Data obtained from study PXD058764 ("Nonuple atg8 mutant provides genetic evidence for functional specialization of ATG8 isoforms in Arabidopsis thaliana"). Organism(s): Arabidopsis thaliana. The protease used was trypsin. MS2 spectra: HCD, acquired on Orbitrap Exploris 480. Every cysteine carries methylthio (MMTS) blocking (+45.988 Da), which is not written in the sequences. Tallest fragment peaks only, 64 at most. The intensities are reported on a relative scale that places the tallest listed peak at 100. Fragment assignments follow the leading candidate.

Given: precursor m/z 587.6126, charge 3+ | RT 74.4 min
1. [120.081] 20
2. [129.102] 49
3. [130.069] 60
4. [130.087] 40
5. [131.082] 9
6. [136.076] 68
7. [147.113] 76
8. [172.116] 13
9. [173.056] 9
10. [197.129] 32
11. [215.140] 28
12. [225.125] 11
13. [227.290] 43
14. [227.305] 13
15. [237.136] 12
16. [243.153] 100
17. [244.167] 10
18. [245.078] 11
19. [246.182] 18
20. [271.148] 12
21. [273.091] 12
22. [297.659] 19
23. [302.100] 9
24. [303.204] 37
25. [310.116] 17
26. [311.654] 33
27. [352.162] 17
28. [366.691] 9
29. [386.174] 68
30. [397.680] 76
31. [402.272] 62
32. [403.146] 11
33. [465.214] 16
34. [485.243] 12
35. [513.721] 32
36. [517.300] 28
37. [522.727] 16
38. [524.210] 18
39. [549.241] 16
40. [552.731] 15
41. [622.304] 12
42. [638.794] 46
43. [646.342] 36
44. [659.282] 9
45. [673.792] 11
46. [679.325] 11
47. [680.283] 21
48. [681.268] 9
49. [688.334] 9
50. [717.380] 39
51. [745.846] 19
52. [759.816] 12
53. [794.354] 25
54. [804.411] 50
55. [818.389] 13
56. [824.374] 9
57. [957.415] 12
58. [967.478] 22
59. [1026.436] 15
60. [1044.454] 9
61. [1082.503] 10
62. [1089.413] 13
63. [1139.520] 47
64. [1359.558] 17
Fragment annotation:
  147.113 y1 +K
  246.182 y2 +V
  303.204 y3 +G
  402.272 y4 +V
  517.300 y5 +D
  646.342 y6 +E
  717.380 y7 +A
  804.411 y8 +S
  967.478 y9 +Y
  1082.503 y10 +D
  1139.520 y11 +G
  638.794 y12^2+ +H
  688.334 y13^2+ +V
  745.846 y14^2+ +D
  271.148 b2 +[+26.0157]-LM
  386.174 b3 +D
  485.243 b4 +V
  622.304 b5 +H
  311.654 b5^2+
  679.325 b6 +G
  794.354 b7 +D
  397.680 b7^2+
  957.415 b8 +Y
  1044.454 b9 +S
  522.727 b9^2+
  1359.558 b12 +AED
  680.283 b12^2+
  129.102 y1-H2O
  130.087 y1-NH3
  1026.436 b9-H2O
  513.721 b9-H2O^2+
  549.241 b10-H2O^2+
  243.153 a2
  173.056 internal GD
  237.136 internal VH
  245.078 internal ED
  310.116 internal HGD
  352.162 internal DVH
  403.146 internal SAED
  136.076 immonium Y
Top candidate: [+26.0157]-LMDVHGDYSAEDVGVK - fair
Neutral mass: 1759.816 Da